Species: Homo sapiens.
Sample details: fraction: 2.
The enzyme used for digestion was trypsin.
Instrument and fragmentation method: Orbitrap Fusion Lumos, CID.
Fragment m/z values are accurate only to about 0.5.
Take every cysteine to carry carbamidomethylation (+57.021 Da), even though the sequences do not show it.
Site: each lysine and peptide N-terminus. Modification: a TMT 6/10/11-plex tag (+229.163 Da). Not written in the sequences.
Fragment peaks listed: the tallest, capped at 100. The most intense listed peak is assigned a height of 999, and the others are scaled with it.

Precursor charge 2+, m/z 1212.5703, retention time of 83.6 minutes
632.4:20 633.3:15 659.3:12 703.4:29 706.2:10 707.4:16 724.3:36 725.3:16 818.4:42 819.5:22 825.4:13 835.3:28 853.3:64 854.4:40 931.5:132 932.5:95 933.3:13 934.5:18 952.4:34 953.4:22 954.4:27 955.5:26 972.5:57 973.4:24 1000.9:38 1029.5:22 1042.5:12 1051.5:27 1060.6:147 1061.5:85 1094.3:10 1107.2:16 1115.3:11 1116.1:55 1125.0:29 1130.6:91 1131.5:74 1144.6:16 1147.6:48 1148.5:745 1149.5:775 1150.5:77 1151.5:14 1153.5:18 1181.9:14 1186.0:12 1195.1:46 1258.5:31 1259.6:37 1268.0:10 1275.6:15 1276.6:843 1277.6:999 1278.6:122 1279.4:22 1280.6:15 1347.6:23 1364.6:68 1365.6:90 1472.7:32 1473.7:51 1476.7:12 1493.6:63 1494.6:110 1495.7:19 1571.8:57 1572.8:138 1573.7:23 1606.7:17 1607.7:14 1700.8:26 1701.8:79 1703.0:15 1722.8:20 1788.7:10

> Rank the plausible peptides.
SDTVADIESEPVVESTETEGT
Est. probability: 0.99

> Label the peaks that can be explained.
y(12) 1277.6, b(10) 1276.6, y(11) 1148.5, b(8) 1060.6, b(7) 931.5, y(12) isotope 1278.6, b(7) isotope 932.5, y(11)-H2O or b(9)-NH3 1130.6, b(8) isotope 1061.5, y(13) 1364.6, y(8) 853.3, y(14) 1493.6, b(13) 1571.8, b(9) 1147.6, b(6) 818.4, y(8) isotope 854.4, y(12)-H2O 1259.6, y(7) 724.3, y(9) 952.4, b(12) 1472.7, b(10)-H2O 1258.5, b(5) 703.4, y(8)-H2O 835.3, y(10) 1051.5, b(14) 1700.8, y(9) isotope 953.4, b(6) isotope 819.5, b(4) 632.4, y(7) isotope 725.3